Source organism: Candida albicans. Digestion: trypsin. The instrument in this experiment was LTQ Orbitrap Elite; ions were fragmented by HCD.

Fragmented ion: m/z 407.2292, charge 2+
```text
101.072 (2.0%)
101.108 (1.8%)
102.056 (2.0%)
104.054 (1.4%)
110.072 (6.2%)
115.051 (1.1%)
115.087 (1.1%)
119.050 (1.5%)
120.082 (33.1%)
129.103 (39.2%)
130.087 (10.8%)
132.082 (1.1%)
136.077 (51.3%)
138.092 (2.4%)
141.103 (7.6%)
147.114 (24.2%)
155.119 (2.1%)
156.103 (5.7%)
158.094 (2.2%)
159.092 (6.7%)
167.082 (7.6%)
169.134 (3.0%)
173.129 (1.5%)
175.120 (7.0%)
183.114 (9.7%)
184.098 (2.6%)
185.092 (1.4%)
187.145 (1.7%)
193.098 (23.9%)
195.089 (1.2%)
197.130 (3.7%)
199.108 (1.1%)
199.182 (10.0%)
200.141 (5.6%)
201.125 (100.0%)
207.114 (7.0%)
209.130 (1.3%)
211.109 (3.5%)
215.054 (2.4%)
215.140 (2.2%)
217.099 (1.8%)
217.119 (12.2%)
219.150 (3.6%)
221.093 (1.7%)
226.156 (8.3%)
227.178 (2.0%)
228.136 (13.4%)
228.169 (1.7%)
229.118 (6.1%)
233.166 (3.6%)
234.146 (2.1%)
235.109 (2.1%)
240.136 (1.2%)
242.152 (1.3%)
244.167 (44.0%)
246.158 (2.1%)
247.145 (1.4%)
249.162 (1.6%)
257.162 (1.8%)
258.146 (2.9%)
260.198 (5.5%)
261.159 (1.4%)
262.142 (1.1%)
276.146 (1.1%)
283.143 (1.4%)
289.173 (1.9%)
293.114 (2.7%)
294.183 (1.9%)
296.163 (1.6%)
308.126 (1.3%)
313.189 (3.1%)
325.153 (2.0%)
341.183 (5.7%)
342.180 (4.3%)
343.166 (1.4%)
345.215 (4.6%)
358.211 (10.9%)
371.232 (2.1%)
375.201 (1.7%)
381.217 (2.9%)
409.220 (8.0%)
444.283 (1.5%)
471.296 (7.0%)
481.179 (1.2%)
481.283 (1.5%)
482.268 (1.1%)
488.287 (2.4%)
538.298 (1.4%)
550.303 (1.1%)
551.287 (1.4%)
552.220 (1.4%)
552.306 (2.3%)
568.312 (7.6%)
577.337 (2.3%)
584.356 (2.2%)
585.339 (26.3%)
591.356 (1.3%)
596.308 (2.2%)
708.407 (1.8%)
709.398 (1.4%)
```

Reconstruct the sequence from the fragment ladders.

The 2+ precursor at m/z 407.2292 corresponds to a neutral mass of 812.444 Da.

The y ladder begins at 19.018 (water plus a proton) and is read from the C-terminus:
y1 147.114: +128.096 = K
y2 244.167: +97.053 = P
y3 358.211: +114.044 = N
y4 471.296: +113.085 = L/I
y5 585.339: +114.043 = N
Difference between MH+ and the last y ion: 228.11 = perhaps D + L/I, or E + V, or M + P (order unknown)

b ions, from the N-terminus, starting at a proton (1.007):
b2 229.118: +228.111 = perhaps D + L/I, or E + V, or M + P (order unknown)
b3 343.166: +114.048 = N

Partial sequence: {228.111}NLNPK. L is written for L/I.

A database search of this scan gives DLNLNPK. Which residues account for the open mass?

- DL: calculated 228.111, observed 228.111
Its calculated mass is 812.439 Da, and the precursor gives 812.444.

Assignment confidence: 0.95
Matched peaks: [(147.11, "y1 +K"), (244.17, "y2 +P"), (358.21, "y3 +N"), (471.30, "y4 +L"), (585.34, "y5 +N"), (229.12, "b2 +DL"), (343.17, "b3 +N"), (129.10, "y1-H2O"), (130.09, "y1-NH3"), (226.16, "y2-H2O"), (341.18, "y3-NH3"), (568.31, "y5-NH3"), (211.11, "b2-H2O"), (325.15, "b3-H2O"), (201.13, "a2"), (342.18, "internal NLN"), (101.11, "immonium K")]